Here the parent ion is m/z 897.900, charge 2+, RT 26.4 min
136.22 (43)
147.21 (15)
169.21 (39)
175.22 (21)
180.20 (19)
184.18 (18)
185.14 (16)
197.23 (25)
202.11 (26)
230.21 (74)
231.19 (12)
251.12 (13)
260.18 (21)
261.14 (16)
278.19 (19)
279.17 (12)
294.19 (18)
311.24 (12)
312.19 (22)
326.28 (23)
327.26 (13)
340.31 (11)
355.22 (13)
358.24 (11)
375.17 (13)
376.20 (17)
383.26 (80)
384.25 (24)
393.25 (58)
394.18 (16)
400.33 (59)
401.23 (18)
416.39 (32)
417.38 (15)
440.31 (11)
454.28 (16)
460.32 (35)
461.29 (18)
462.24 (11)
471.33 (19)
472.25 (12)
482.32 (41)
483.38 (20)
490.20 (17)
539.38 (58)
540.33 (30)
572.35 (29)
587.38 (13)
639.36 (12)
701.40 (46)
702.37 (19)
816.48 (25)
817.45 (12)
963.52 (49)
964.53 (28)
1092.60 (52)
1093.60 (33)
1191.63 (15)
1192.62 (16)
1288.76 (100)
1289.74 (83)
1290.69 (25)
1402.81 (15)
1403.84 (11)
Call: NDYNPVEFDETAPGAR, probability 99%
Chemical formula: C77H111N21O29
Monoisotopic mass: 1793.7857 Da
Bonds covered: 12 of 15
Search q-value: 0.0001
Protein: YTH domain-containing family protein 1 (551840, A0A7M7RB45)
Residues: 358-373
Organism: Apis mellifera
Residues the ladder does not order: N1-D2, P13-A15
Matched peaks:
  136.22 imm. Y
  175.22 y1
  202.11 a2
  230.21 b2
  375.17 b3-H2O
  376.20 b3-NH3
  383.26 y4-NH3
  384.25 y4-NH3 M+1
  393.25 b3
  394.18 b3 M+1
  400.33 y4
  401.23 y4 M+1
  454.28 y5-NH3
  471.33 y5
  482.32 y9²⁺
  490.20 b4-NH3
  572.35 y6
  587.38 b5-NH3 or y11-H2O²⁺
  701.40 y7
  702.37 y7 M+1
  816.48 y8
  817.45 y8 M+1
  963.52 y9
  964.53 y9 M+1
  1092.60 y10
  1093.60 y10 M+1
  1191.63 y11
  1288.76 y12
  1289.74 y12 M+1
  1402.81 y13
  1403.84 y13 M+1

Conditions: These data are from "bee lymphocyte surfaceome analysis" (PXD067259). The sample analysed here came from Apis mellifera. Sample conditions: material: hemocytes; extract: cell-surface tryptic shaving peptides. Enzyme: trypsin. The instrument in this experiment was Orbitrap Exploris 240; ions were fragmented by HCD. Fragment m/z values are accurate only to about 0.5.